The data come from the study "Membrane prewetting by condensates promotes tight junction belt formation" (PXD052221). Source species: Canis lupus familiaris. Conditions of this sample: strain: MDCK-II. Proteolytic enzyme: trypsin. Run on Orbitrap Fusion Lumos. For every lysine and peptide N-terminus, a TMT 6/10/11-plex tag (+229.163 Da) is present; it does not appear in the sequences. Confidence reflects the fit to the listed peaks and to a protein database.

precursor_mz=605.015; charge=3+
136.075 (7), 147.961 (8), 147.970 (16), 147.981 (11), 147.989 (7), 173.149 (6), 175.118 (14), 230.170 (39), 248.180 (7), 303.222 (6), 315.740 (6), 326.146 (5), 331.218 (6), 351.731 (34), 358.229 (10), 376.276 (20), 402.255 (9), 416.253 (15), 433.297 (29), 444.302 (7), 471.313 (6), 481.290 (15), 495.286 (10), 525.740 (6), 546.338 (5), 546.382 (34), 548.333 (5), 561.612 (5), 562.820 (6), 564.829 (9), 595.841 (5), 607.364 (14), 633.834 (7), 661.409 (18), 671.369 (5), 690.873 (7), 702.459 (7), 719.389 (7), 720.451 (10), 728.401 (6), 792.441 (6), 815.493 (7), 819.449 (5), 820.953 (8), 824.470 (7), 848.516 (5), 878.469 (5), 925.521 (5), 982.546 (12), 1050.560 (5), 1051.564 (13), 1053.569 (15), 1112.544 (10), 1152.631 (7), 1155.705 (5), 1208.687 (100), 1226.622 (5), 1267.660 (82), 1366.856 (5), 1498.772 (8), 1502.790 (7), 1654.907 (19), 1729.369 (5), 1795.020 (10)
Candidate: KDEGTYDLGK - 99%
PTMs: only the fixed ones; Molecular formula: C72[13C]12H136N15[15N]3O25; Theoretical neutral mass: 1812.0238 Da; Bonds covered: 9 of 9; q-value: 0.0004; Source protein: Syndecan 4 (SDC4, A0A8C0TU12); Residues: 179-188
Marked peaks: 136.075 = immonium Y, 230.170 = cleaved tag, 351.731 = b2^2, 376.276 = y1, 416.253 = b3^2, 433.297 = y2, 495.286 = b5^2, 546.382 = y3, 661.409 = y4, 690.873 = b8^2, 702.459 = b2, 719.389 = b9^2, 824.470 = y5, 925.521 = y6, 982.546 = y7, 1152.631 = b6, 1226.622 = y9, 1267.660 = b7